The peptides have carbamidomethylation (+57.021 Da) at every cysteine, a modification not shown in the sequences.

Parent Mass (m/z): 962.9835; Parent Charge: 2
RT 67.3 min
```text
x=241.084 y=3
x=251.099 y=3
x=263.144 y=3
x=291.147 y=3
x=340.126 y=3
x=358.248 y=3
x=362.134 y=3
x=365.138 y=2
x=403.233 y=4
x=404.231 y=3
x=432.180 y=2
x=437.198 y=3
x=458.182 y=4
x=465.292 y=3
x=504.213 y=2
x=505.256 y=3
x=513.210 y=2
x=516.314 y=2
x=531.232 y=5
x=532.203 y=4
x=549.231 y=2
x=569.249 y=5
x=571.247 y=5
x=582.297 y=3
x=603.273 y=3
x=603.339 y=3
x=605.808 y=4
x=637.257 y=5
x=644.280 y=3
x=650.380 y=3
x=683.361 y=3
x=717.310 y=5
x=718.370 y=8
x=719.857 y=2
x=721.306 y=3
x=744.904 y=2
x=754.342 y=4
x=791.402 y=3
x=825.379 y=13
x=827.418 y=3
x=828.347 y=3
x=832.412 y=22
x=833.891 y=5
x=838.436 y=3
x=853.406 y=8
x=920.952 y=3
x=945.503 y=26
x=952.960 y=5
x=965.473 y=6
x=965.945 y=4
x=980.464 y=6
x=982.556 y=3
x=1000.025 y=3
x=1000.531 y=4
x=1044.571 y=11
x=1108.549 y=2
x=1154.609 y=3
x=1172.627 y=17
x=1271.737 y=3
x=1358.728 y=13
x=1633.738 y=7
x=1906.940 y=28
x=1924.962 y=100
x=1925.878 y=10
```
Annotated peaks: 403.233 y(3) +LDR, 516.314 y(4) +I, 603.339 y(5) +S, 718.370 y(6) +D, 832.412 y(7) +N, 945.503 y(8) +L, 1044.571 y(9) +V, 1172.627 y(10) +Q, 1358.728 y(12) +SV, 251.099 b(2) +YS, 980.464 b(9), 1154.609 y(10)-H2O, 549.231 b(5)-H2O, 637.257 b(6)-NH3, 1924.962 precursor
Proposed sequence: YSTSQSVQVLNDSILDR (confidence 0.99)
Chemical formula: C81H133N23O31
Calculated monoisotopic mass: 1923.9538 Da
Measured neutral mass: 1923.952 Da
Order not shown by the fragments: Y1-S2, T3-Q5, S6-V7, L15-R17

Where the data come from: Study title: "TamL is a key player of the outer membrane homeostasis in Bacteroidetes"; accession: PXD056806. The biological material was derived from Flavobacterium johnsoniae. Experimental condition: medium: CYE medium. Protease: trypsin. The peptides were measured on timsTOF Pro.